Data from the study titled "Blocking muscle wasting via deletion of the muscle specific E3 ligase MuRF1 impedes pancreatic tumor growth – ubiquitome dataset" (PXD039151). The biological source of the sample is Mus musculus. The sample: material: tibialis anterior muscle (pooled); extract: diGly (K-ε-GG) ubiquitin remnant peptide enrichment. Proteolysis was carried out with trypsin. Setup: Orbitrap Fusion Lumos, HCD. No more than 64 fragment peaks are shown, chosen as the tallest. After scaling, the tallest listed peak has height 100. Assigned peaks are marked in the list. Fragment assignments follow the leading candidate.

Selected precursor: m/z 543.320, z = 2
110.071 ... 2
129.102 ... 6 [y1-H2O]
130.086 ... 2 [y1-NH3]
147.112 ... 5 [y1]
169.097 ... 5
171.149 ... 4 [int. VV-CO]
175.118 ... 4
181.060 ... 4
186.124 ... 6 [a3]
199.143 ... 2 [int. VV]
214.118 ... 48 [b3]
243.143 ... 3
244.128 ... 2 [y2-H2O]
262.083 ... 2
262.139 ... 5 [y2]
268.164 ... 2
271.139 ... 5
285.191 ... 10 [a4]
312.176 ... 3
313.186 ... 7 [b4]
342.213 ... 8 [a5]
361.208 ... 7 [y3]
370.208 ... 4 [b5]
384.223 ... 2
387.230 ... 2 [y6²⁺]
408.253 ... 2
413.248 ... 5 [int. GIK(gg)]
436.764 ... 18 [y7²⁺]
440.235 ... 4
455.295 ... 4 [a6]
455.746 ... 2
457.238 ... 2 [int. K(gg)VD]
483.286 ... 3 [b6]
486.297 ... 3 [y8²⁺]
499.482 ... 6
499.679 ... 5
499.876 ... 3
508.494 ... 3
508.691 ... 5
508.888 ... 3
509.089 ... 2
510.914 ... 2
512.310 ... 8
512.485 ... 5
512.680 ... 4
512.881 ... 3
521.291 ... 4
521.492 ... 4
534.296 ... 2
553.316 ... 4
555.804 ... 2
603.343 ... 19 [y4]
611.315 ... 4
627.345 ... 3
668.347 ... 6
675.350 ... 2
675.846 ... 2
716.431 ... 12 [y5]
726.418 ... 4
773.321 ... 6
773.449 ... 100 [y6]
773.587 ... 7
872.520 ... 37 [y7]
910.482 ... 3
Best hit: GGVVGIK(gg)VDK, 99%
Formula: C47H84N14O15
Share of listed intensity explained: 69%
Bond coverage: 8 of 9
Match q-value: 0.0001
Order not fixed by the main ion series: none